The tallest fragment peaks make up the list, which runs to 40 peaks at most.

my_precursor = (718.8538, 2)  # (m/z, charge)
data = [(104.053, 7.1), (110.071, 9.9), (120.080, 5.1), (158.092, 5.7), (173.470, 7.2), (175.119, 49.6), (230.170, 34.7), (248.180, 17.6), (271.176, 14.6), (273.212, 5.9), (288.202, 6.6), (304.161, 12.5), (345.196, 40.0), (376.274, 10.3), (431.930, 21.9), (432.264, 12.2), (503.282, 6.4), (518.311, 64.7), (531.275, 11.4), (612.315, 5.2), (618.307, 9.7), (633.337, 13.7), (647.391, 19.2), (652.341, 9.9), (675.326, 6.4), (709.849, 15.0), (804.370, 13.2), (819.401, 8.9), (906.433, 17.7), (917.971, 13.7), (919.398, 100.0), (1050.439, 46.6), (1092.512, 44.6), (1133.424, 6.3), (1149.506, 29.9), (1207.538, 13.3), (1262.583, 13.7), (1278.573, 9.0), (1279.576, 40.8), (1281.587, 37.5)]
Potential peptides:
- [TMT6plex]-DWSGEDMVLR	0.99
Formula: C59[13C]4H98N15[15N]O20S
Matched intensity: 69%
Bond coverage: 9 of 9
Protein: Histidine--tRNA ligase, mitochondrial (CTHT_0057790, G0SCM8)
Protein positions: 18-27
Organism: Chaetomium thermophilum
Measured neutral mass: 1435.693 Da
Residues whose order the peaks leave open: none
Ion assignments: 919.398 = b6 | 518.311 = y4 | 175.119 = y1 | 1050.439 = b7 | 1092.512 = y9 | 345.196 = b1 | 230.170 = tag ion | 1149.506 = b8 | 906.433 = y8 | 709.849 = parent-H2O++ | 271.176 = y2-NH3 | 633.337 = y5 | 1262.583 = b9 | 804.370 = b5 | 531.275 = b2 | 618.307 = b3 | 819.401 = y7 | 104.053 = imm. M | 288.202 = y2 | 675.326 = b4 | 503.282 = a2 | 158.092 = y1-NH3

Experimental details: The sample under study is from Thermochaetoides thermophila. Digestion was done with trypsin. Acquired on Q Exactive Plus with HCD.